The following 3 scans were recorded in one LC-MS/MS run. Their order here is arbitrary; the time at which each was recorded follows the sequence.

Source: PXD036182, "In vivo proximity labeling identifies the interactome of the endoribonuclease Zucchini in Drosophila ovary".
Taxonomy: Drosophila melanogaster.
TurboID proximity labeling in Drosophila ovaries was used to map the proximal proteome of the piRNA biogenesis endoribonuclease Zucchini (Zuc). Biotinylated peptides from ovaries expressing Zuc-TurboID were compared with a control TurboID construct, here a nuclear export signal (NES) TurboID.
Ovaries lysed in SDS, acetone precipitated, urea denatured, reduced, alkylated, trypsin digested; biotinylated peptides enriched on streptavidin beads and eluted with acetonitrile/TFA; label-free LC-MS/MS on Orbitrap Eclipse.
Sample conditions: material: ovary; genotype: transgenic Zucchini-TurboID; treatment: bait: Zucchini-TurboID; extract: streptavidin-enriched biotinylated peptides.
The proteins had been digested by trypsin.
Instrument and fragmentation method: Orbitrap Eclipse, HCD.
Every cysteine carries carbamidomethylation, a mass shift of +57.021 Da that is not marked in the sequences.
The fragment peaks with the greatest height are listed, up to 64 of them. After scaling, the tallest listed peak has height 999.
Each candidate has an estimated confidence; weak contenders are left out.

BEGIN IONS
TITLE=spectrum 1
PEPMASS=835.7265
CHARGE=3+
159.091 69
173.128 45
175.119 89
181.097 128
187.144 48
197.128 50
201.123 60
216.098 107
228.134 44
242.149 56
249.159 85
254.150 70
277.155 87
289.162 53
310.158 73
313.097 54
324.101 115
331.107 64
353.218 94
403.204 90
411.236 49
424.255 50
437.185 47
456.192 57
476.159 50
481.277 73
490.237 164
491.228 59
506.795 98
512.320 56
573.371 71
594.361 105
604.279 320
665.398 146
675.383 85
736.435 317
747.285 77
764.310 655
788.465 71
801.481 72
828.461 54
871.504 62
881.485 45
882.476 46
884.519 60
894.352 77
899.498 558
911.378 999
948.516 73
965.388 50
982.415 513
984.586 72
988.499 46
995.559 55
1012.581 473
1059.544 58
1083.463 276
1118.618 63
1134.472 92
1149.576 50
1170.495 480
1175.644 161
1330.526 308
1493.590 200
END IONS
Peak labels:
m/z 175.12: y1
m/z 197.13: a2
m/z 242.15: internal QL
m/z 249.16: internal YI-28
m/z 277.16: internal YI
m/z 289.16: y2
m/z 324.10: internal YC
m/z 353.22: b3
m/z 403.20: y3
m/z 437.19: internal IYC
m/z 456.19: y7^2
m/z 476.16: internal CNSN
m/z 481.28: b4
m/z 490.24: y4
m/z 506.80: b9^2
m/z 594.36: b5
m/z 604.28: y5
m/z 665.40: b6
m/z 736.44: b7
m/z 764.31: y6
m/z 871.50: a8
m/z 881.49: b8-18
m/z 882.48: b8-17
m/z 894.35: y7-17
m/z 899.50: b8
m/z 911.38: y7
m/z 965.39: y8-17
m/z 982.42: y8
m/z 984.59: a9
m/z 995.56: b9-17
m/z 1012.58: b9
m/z 1083.46: y9
m/z 1170.50: y10
m/z 1175.64: b10
m/z 1330.53: y11
m/z 1493.59: y12
Plausible peptides:
1. (-17.03)-QLKQLAAYIYCSTAFCNSNNR | firm
RT (min): 65.0

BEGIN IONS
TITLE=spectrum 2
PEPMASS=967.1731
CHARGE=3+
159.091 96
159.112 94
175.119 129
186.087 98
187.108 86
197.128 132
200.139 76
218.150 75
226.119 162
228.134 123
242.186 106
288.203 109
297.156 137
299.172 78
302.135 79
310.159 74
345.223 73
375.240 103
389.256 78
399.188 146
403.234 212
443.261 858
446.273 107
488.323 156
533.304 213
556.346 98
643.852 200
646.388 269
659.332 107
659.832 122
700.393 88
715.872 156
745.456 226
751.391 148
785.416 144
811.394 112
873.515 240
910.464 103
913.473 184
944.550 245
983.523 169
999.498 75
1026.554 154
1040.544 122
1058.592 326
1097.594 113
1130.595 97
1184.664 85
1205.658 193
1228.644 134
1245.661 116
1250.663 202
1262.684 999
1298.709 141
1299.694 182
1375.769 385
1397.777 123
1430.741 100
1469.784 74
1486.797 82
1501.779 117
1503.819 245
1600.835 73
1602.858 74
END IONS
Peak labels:
m/z 159.11: a2
m/z 187.11: b2
m/z 200.14: y2-18
m/z 218.15: y2
m/z 297.16: internal PQA
m/z 299.17: internal NLA
m/z 302.14: b3
m/z 443.26: y4
m/z 556.35: y5
m/z 659.33: b12^2
m/z 659.83: b12^2 isotope
m/z 715.87: b13^2
m/z 751.39: b14^2
m/z 785.42: y7
m/z 913.47: y8
m/z 1026.55: y9
m/z 1040.54: b10
m/z 1097.59: y10
m/z 1228.64: y11
m/z 1430.74: b13
m/z 1469.78: y14
m/z 1501.78: b14
m/z 1600.84: b15
Plausible peptides:
1. SVDAAQNVVRYNLAVAMALQNDLPQAK | firm
RT (min): 62.5

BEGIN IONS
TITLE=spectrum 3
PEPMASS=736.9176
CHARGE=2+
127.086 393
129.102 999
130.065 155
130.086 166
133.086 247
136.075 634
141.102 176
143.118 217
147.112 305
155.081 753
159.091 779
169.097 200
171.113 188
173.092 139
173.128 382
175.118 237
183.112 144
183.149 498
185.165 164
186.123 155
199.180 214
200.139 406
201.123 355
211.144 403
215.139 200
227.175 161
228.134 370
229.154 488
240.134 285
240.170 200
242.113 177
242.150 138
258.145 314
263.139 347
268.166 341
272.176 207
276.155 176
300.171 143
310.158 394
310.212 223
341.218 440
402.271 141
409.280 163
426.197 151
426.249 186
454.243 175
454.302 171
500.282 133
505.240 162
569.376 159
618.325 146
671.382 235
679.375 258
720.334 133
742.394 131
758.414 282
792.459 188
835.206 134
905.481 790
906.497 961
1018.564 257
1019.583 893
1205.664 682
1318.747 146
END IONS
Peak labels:
m/z 127.09: a2
m/z 129.10: y1-18
m/z 130.09: y1-17
m/z 136.08: imm(Y)
m/z 147.11: y1
m/z 155.08: b2
m/z 159.09: imm(W)
m/z 200.14: y2-18
m/z 201.12: y2-17
m/z 240.17: a3
m/z 268.17: b3
m/z 341.22: internal INI
m/z 402.27: y4
m/z 426.25: a4
m/z 454.24: b4
m/z 505.24: internal NINY
m/z 679.38: y6
m/z 792.46: y7
m/z 906.50: y8
m/z 1019.58: y9
m/z 1205.66: y10
m/z 1318.75: y11
Plausible peptides:
1. GPIWININYLAAK | firm
RT (min): 58.5